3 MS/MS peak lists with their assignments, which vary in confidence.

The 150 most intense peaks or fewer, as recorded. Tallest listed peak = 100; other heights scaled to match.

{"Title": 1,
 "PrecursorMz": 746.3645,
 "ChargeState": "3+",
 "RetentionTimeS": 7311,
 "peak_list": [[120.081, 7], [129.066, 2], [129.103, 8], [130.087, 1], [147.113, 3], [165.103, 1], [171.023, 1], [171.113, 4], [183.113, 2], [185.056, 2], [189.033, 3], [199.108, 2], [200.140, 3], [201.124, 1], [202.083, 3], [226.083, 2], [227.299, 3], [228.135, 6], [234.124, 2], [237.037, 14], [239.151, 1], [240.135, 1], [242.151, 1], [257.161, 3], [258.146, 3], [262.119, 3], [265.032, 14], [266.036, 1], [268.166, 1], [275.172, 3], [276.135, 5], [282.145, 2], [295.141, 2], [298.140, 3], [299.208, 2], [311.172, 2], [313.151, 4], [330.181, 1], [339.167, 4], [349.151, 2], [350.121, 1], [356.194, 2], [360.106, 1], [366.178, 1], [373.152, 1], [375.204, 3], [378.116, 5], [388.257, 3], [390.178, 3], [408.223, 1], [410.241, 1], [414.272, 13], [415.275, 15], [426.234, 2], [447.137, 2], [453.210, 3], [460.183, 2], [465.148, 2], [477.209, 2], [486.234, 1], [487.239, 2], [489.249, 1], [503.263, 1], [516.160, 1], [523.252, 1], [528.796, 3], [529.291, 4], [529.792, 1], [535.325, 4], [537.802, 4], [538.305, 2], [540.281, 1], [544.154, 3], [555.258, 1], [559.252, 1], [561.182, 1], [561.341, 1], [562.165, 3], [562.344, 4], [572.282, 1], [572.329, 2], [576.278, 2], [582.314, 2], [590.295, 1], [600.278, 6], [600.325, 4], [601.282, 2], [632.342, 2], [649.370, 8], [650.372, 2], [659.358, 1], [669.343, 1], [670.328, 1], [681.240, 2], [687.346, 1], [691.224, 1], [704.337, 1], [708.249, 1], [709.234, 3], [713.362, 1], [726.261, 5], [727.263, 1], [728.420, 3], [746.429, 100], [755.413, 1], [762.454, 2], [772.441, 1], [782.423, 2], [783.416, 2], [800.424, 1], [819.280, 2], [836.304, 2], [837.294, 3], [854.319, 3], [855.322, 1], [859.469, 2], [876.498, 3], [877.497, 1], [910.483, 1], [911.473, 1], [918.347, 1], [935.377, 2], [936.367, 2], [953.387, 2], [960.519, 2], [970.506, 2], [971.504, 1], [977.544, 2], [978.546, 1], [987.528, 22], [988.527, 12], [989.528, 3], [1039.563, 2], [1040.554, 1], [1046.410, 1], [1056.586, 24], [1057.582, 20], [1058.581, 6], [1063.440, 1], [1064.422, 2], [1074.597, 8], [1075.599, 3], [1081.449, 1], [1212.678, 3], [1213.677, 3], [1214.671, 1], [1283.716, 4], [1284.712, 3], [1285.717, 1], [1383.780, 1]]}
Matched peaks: none made
Assignment: no peptide assigned
Precursor neutral mass: 2236.072 Da

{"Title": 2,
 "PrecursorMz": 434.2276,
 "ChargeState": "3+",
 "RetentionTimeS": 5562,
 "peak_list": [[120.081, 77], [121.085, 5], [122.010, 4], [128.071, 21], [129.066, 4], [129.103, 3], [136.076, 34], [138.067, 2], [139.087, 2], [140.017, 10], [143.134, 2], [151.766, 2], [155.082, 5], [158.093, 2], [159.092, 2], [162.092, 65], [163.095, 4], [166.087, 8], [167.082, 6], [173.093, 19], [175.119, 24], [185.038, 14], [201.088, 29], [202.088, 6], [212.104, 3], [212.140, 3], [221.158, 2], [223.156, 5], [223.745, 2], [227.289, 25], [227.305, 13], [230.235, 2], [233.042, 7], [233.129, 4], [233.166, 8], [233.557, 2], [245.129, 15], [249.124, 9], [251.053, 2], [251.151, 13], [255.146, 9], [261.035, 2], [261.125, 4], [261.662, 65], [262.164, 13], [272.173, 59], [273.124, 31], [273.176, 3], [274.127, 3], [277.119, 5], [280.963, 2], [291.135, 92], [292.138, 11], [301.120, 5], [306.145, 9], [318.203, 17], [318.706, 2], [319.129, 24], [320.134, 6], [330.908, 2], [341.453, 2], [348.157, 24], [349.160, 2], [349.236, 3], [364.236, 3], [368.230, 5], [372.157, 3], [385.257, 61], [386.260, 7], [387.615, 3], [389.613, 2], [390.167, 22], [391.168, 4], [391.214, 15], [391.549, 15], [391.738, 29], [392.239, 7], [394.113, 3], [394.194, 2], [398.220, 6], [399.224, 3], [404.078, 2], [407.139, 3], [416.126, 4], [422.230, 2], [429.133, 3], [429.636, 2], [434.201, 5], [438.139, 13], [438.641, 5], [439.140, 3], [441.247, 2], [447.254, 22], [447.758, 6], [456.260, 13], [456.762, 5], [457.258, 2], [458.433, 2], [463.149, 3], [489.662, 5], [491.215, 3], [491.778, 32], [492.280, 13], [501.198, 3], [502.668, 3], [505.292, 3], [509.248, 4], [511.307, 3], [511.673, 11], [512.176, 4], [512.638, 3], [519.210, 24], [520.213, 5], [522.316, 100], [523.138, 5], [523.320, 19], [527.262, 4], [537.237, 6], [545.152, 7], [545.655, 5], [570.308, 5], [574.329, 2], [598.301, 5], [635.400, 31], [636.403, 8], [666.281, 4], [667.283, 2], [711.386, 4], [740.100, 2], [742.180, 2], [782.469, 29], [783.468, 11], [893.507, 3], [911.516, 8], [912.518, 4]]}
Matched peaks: 175.12 is y(1); 272.17 is y(2); 385.26 is y(3); 522.32 is y(4); 261.66 is y(4)++; 635.40 is y(5); 318.20 is y(5)++; 782.47 is y(6); 391.74 is y(6)++; 911.52 is y(7); 456.26 is y(7)++; 491.78 is y(8)++; 319.13 is b(2); 390.17 is b(3); 519.21 is b(4); 666.28 is b(5); 158.09 is y(1)-NH3; 255.15 is y(2)-NH3; 368.23 is y(3)-NH3; 505.29 is y(4)-NH3; 893.51 is y(7)-H2O; 447.25 is y(7)-H2O++; 301.12 is b(2)-H2O; 372.16 is b(3)-H2O; 501.20 is b(4)-H2O; 128.07 is a(1); 291.14 is a(2); 491.22 is a(4); 173.09 is int. AE-CO; 201.09 is int. AE; 223.16 is int. LH-CO; 249.12 is int. EF-CO; 251.15 is int. LH; 277.12 is int. EF; 348.16 is int. AEF; 364.24 is int. LHL; 398.22 is int. FLH; 511.31 is int. FLHL; 527.26 is int. EFLH; 120.08 is imm(F); 136.08 is imm(Y); 121.09 is imm(F) isotope; 202.09 is int. AE isotope; 262.16 is y(4)++ isotope; 273.18 is y(2) isotope; 292.14 is a(2) isotope; 318.71 is y(5)++ isotope; 320.13 is b(2) isotope; 349.16 is int. AEF isotope; 386.26 is y(3) isotope; 391.17 is b(3) isotope; 392.24 is y(6)++ isotope; 399.22 is int. FLH isotope; 447.76 is y(7)-H2O++ isotope; 456.76 is y(7)++ isotope; 492.28 is y(8)++ isotope; 520.21 is b(4) isotope; 523.32 is y(4) isotope; 636.40 is y(5) isotope; 667.28 is b(5) isotope; 783.47 is y(6) isotope; 912.52 is y(7) isotope
Assignment: (+26)-EYAEFLHLPR
Reliability: 85%
Also possible: other (15%)
PTMs: an acetaldehyde adduct on the N-terminus | Calculated mass: 1299.6612 Da | Precursor neutral mass: 1299.661 Da

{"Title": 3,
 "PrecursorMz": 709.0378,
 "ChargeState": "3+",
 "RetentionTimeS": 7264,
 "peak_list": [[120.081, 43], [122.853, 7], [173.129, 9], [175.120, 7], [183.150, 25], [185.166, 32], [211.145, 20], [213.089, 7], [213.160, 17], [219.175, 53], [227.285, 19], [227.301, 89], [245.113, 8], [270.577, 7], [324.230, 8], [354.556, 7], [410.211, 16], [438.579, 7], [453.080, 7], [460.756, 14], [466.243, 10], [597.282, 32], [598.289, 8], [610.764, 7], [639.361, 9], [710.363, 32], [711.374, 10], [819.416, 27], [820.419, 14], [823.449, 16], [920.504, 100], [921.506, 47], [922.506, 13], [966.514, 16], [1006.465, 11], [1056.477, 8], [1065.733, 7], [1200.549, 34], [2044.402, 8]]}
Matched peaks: 175.12 is y(1); 466.24 is y(3); 597.28 is y(4); 823.45 is y(6); 920.50 is y(7); 460.76 is y(7)++; 213.16 is b(2); 185.17 is a(2); 324.23 is int. IPL; 120.08 is imm(F); 598.29 is y(4) isotope; 921.51 is y(7) isotope; 922.51 is y(7) 2nd isotope
Assignment: IVFSGN(deam)GDTLSIPLIMYQR
Reliability: 90%
PTMs: deamidation on N6 | Chemical formula: C96H153N23O29S | Calculated mass: 2124.0925 Da | Precursor neutral mass: 2124.092 Da

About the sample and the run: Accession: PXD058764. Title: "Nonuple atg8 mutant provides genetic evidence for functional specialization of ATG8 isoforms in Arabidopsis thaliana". The origin of the sample is Arabidopsis thaliana. The sample: strain: Col-0; material: seedlings, 7-day-old; extract: streptavidin pull-down of biotinylated proteins, on-bead trypsin digest. Digestion: trypsin. Setup: Orbitrap Exploris 480, HCD.